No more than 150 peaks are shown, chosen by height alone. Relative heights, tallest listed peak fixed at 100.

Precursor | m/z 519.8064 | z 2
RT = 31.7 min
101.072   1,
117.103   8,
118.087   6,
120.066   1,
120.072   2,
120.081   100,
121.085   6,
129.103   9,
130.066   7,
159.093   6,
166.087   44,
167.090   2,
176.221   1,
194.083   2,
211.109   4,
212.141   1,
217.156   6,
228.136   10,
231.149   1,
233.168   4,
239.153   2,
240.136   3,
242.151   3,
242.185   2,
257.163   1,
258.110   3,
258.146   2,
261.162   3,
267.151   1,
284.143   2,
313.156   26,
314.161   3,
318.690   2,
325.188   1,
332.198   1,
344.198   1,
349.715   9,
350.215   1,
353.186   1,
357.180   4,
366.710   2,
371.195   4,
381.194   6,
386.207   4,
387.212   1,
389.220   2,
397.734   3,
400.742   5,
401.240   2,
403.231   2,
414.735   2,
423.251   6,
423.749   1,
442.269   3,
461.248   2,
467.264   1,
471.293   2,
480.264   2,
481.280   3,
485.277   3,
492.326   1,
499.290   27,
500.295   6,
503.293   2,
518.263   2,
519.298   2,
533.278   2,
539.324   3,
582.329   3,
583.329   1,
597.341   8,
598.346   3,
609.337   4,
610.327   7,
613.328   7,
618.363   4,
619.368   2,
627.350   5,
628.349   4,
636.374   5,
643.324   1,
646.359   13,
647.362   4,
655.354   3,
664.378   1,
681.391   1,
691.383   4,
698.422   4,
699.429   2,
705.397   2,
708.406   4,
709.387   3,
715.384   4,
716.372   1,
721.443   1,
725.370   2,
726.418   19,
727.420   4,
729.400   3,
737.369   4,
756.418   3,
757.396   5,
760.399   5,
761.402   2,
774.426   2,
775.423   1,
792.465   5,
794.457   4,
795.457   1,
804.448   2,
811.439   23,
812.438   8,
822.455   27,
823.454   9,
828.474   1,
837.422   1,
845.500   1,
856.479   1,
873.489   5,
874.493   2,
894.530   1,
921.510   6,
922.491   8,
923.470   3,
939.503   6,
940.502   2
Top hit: IKAEPPWVV (confidence 70%)
Fragment ions: 118.087 = y1 +V, 217.156 = y2 +V, 403.231 = y3 +W, 597.341 = y5 +PP, 242.185 = b2 +IK, 442.269 = b4 +AE, 539.324 = b5 +P, 636.374 = b6 +P, 318.690 = b6++, 822.455 = b7 +W, 921.510 = b8 +V, 261.162 = b5-H2O++, 618.363 = b6-H2O, 804.448 = b7-H2O, 794.457 = a7, 159.093 = imm(W), 598.346 = y5 13C, 619.368 = b6-H2O 13C, 795.457 = a7 13C, 823.454 = b7 13C

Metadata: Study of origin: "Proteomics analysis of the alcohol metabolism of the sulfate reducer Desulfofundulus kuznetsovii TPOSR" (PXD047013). The biological source of the sample is Desulfofundulus sp. TPOSR. The sample: strain: TPOSR (DSM 110707); genome: GCF_011393055.1; material: cells; time: mid-exponential phase. The sample was digested using trypsin. Acquired on Orbitrap Exploris 480 with HCD.